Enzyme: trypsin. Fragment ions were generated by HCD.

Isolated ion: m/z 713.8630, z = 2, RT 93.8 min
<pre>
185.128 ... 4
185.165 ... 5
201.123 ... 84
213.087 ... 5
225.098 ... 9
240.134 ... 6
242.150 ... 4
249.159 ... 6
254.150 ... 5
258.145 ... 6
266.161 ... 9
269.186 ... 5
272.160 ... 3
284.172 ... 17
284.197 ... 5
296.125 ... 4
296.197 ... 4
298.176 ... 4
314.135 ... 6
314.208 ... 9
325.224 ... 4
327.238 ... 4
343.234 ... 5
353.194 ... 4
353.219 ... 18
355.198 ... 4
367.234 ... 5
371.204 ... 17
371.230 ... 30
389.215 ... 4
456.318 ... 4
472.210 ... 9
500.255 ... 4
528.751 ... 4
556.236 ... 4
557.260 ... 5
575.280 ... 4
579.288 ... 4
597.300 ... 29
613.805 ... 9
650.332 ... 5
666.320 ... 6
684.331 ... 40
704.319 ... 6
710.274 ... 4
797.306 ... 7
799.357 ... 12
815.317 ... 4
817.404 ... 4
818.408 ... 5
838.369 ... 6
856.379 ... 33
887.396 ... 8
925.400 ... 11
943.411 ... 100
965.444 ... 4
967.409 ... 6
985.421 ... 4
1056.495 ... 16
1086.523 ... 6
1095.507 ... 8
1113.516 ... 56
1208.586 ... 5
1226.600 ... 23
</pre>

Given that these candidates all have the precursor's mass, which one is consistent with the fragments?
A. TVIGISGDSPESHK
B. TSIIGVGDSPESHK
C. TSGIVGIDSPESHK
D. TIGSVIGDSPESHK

A. b and y ions that find a matching peak: 17 for A, 7 for B, 6 for C and 8 for D.

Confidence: 99%
Fragment annotation: 943.41 is y(9) | 201.12 is b(2) | 1113.52 is y(11) | 684.33 is y(6) | 856.38 is y(8) | 371.23 is b(4) | 597.30 is y(5) | 1226.60 is y(12) | 353.22 is b(4)-H2O | 371.20 is y(3) | 284.17 is y(2) | 1056.50 is y(10) | 799.36 is y(7) | 925.40 is y(9)-H2O | 613.81 is y(12)²⁺ | 225.10 is internal-SH | 314.21 is b(3) | 472.21 is y(9)²⁺ | 266.16 is y(2)-H2O | 1095.51 is y(11)-H2O | 240.13 is internal-GIS-H2O | 258.15 is internal-GIS | 666.32 is y(6)-H2O | 838.37 is y(8)-H2O | 314.14 is internal-SPE | 284.20 is internal-IGI | 557.26 is y(11)²⁺ | 1208.59 is y(12)-H2O | 343.23 is a(4) | 579.29 is y(5)-H2O | 353.19 is y(3)-H2O | 296.20 is b(3)-H2O | 296.13 is internal-SPE-H2O | 528.75 is y(10)²⁺